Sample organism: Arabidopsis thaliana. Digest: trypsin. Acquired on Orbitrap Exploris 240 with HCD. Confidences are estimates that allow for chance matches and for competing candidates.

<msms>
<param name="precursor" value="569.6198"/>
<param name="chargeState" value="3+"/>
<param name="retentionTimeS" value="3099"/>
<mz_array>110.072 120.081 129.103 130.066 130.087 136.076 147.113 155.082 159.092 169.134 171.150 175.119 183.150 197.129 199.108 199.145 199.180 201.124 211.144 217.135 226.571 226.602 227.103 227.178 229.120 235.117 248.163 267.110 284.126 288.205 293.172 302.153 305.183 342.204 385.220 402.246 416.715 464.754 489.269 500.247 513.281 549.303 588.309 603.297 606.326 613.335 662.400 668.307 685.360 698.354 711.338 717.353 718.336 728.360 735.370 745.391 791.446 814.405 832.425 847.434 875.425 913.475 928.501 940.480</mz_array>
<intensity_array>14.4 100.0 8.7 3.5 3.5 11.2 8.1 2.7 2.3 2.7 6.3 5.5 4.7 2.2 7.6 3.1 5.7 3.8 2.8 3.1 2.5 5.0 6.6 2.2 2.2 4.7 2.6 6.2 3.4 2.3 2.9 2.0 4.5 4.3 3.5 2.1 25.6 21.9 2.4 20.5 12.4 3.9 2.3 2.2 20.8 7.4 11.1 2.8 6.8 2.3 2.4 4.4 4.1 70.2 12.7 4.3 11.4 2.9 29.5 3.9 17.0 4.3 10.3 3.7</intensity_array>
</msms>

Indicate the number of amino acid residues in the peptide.
It has 15 residues.

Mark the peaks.
147.113 y1 | 248.163 y2 | 305.183 y3 | 549.303 y5 | 606.326 y6 | 735.370 y7 | 832.425 y8 | 416.715 y8++ | 385.220 b3 | 500.247 b4 | 613.335 b5 | 728.360 b6 | 875.425 b7 | 129.103 y1-H2O | 130.087 y1-NH3 | 717.353 y7-H2O | 718.336 y7-NH3 | 814.405 y8-H2O | 711.338 b6-NH3 | 847.434 a7 | 155.082 internal GP | 199.108 internal PE-CO | 201.124 internal LD-CO | 227.103 internal PE | 229.120 internal LD | 284.126 internal PEG | 302.153 internal GPF | 120.081 imm F

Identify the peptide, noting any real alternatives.
RLDDIDFPEGPFGTK
Posterior probability: 0.99
Runners-up: nothing close

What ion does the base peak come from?
The annotation at m/z 120.081 is imm F, which stands for the immonium ion of phenylalanine.

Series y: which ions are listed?
y1, y2, y3, y5, y6, y7 and y8.

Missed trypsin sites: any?
No cut occurred after R1, so the count is 1.